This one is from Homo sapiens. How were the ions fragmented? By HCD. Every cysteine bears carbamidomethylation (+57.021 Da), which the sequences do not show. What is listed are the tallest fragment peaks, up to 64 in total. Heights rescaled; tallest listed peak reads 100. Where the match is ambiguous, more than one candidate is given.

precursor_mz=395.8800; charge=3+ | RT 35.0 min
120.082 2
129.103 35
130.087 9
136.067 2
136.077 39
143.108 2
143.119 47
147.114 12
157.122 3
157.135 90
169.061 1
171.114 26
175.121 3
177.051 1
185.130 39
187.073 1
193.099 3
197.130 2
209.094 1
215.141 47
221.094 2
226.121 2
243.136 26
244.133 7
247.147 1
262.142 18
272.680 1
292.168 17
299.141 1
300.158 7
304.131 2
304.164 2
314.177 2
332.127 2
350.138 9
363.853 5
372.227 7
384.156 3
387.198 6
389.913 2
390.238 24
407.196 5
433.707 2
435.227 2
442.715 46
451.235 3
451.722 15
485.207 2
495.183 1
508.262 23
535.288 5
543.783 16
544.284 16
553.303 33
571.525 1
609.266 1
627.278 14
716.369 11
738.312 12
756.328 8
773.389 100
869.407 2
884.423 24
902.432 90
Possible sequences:
1) VALEGYYKDK	0.99
Elemental formula: C55H84N12O17
Mass error: +8.8 ppm
Bond coverage: 9 of 9
Source protein: Peptidyl-prolyl cis-trans isomerase FKBP4 (FKBP4, Q02790)
Position in protein: 172-181
Species: Homo sapiens
Precursor neutral mass: 1184.618 Da
Residues whose order the peaks leave open: none
Annotated peaks: 129.10: y1-H2O, 130.09: y1-NH3, 136.08: imm Y, 143.12: a2, 147.11: y1, 157.14: int. AL-CO, 169.06: int. EG-H2O, 171.11: b2, 185.13: int. AL, 187.07: int. EG, 193.10: int. GY-CO, 215.14: int. LE-CO, 221.09: int. GY, 243.14: int. LE, 244.13: y2-H2O, 262.14: y2, 292.17: int. YK, 300.16: int. LEG, 332.13: int. EGY-H2O, 350.14: int. EGY, 372.23: y3-H2O, 384.16: int. GYY, 387.20: y6^2+, 390.24: y3, 407.20: int. YKD, 442.72: y7-H2O^2+, 451.72: y7^2+, 508.26: y8^2+, 535.29: y4-H2O, 543.78: y9^2+, 544.28: y9^2+ M+1, 553.30: y4, 716.37: y5, 773.39: y6, 884.42: y7-H2O, 902.43: y7